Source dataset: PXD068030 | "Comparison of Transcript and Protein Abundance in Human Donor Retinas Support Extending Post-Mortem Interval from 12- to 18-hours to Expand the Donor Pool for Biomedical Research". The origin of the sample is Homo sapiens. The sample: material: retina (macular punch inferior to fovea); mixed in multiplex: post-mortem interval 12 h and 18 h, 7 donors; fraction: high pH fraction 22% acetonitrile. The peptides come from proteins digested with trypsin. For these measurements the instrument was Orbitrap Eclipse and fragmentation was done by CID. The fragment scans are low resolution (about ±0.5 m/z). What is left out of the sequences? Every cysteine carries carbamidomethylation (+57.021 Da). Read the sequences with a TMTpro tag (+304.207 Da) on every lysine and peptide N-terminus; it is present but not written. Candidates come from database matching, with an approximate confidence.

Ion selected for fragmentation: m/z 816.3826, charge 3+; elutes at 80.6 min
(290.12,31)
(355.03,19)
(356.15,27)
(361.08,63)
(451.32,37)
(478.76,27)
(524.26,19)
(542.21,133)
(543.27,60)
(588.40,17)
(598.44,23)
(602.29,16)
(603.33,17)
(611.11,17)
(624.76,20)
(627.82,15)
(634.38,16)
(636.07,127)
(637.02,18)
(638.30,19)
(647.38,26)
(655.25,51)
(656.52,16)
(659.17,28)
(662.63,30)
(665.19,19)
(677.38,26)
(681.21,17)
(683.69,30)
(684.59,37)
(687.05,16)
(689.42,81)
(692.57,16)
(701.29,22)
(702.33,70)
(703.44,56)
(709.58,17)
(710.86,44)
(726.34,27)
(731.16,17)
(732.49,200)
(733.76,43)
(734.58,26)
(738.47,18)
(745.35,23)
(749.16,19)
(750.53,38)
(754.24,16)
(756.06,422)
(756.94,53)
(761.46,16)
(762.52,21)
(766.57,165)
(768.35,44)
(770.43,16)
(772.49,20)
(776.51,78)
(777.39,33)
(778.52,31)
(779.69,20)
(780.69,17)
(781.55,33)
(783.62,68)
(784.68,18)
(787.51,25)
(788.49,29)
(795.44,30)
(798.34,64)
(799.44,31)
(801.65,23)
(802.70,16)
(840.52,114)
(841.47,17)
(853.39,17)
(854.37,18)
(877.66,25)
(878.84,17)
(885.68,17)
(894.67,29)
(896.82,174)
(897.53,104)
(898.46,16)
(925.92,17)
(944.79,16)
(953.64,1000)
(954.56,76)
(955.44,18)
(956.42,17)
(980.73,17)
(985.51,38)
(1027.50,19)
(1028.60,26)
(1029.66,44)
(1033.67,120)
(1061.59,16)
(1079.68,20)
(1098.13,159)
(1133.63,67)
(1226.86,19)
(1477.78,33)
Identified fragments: 542.21 y(4), 655.25 y(5), 478.76 b(6)++, 710.86 b(10)++, 776.51 b(11)++, 840.52 b(12)++, 896.82 b(13)++, 953.64 b(14)++, 1033.67 b(15)++, 1098.13 b(16)++, 1133.63 b(17)++
Candidate peptides: {"MVHNGIEYGDMQLICEAY": "confident"}
Mods: only the fixed ones
Chemical formula: C100[13C]7H164N24[15N]2O33S3
Calculated monoisotopic mass: 2446.1292 Da
Matched intensity: 37%
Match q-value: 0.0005